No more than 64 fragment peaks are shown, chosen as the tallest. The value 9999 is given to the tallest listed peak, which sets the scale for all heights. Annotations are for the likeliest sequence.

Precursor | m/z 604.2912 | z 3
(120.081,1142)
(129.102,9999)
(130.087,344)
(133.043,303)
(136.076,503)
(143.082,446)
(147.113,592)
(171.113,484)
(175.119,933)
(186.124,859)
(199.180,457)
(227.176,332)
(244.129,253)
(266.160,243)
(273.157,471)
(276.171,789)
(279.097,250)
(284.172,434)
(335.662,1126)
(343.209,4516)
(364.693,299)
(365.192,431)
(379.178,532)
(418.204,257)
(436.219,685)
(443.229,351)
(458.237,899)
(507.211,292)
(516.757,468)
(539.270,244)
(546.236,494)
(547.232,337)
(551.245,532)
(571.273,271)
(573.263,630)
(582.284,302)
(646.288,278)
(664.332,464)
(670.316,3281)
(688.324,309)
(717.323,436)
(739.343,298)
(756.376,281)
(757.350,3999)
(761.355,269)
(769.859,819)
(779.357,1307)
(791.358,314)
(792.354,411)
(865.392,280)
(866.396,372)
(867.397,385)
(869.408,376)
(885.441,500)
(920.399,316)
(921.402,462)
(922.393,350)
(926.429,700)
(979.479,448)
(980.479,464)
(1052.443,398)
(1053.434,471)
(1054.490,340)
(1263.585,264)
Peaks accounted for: 120.08 (F immonium); 136.08 (Y immonium); 175.12 (y1); 186.12 (internal GK); 273.16 (b3); 276.17 (internal FK); 279.10 (internal YD); 335.66 (y6++); 343.21 (y3); 379.18 (y7++); 418.20 (b4-H2O); 436.22 (b4); 443.23 (y8++); 458.24 (y4); 507.21 (internal YDLD); 516.76 (y9++); 551.25 (b5); 573.26 (y5); 664.33 (b6); 670.32 (y6); 688.32 (y12++); 739.34 (y7-H2O); 757.35 (y7); 761.36 (b7-H2O); 769.86 (y13++); 779.36 (b7); 885.44 (y8); 926.43 (b8)
Assignment: SGKYDLDFKSPDDPAR
Probability: 0.99
Chemical formula: C79H119N21O28
Calculated mass: 1809.8533 Da
Share of listed intensity explained: 54%
Bonds covered: 12 of 15
Observed mass: 1809.852 Da
Order taken from the database: S1-K3, P14-A15

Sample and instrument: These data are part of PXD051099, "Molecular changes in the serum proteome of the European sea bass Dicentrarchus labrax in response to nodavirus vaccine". Material from Dicentrarchus labrax was analysed. The sample was digested using trypsin. Run on Orbitrap Exploris 480.